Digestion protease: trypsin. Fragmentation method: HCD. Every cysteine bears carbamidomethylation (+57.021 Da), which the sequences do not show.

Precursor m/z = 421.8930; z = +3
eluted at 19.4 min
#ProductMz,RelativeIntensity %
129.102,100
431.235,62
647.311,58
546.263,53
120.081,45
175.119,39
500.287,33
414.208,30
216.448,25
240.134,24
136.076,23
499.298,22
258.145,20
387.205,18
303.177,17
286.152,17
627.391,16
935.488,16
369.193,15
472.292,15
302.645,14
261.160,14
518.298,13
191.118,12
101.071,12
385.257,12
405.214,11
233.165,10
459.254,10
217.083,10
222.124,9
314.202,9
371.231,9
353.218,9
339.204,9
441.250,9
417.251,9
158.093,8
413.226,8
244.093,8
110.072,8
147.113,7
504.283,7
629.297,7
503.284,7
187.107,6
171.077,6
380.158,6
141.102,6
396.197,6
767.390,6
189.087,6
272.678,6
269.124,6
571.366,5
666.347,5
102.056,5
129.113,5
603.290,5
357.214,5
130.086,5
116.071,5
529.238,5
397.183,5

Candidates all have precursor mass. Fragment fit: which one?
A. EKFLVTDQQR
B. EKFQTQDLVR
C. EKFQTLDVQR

Candidate A, EKFLVTDQQR. Matched b and y fragment ions: 8 for A, 3 for B and 4 for C.

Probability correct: 0.99
Fragment matches:
101.07: imm(Q)
102.06: a1
120.08: imm(F)
129.11: imm(R)
158.09: y1-NH3
175.12: y1
189.09: TD-CO internal
217.08: TD internal
233.17: FL-CO internal
240.13: b2-H2O
244.09: DQ internal
258.15: b2
261.16: FL internal
286.15: y2-NH3
303.18: y2
387.21: b3-H2O
405.21: b3
413.23: y3-H2O
414.21: y3-NH3
431.24: y3
500.29: b4-H2O
518.30: b4
529.24: y4-NH3
546.26: y4
629.30: y5-H2O
647.31: y5
Probably co-isolated: LSKPATYDQIK [z=3] - y1 147.11, y4 503.28, y5 666.35, y6 767.39, y8 935.49